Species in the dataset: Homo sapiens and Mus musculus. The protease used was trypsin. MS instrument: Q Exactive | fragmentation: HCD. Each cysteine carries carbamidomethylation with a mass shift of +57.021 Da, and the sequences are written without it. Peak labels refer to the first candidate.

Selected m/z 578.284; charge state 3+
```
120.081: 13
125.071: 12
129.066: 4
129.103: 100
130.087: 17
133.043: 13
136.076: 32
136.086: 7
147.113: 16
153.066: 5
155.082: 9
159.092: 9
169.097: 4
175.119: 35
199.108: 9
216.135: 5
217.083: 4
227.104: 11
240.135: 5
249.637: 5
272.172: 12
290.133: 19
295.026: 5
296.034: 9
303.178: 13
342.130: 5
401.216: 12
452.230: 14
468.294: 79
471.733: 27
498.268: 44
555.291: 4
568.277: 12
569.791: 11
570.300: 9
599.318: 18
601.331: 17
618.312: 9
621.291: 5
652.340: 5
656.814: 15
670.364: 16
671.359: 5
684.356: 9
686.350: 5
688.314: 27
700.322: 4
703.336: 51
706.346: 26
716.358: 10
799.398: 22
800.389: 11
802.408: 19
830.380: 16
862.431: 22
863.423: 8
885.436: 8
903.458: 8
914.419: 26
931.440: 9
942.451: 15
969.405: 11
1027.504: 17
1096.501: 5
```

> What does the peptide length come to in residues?
Residue count: 16.

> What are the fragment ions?
ion	m/z
y_1	175.119
y_3	401.216
y_4	498.268
y_4^2	249.637
y_5	599.318
y_6	670.364
y_7	830.380
y_8	931.440
b_7	703.336
b_8	802.408
b_9	903.458
b_9^2	452.230
y_6-H2O	652.340
y_8-NH3	914.419
b_6-H2O	570.300
b_9-H2O	885.436
b_14-H2O^2	706.346
immonium C(cam)	133.043

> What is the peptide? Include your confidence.
ARVSSSDVTCATPPER, secure

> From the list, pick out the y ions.
y1, y3, y4, y5, y6, y7 and y8.

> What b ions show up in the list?
b7, b8 and b9.

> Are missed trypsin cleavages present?
The peptide has 1, after R2.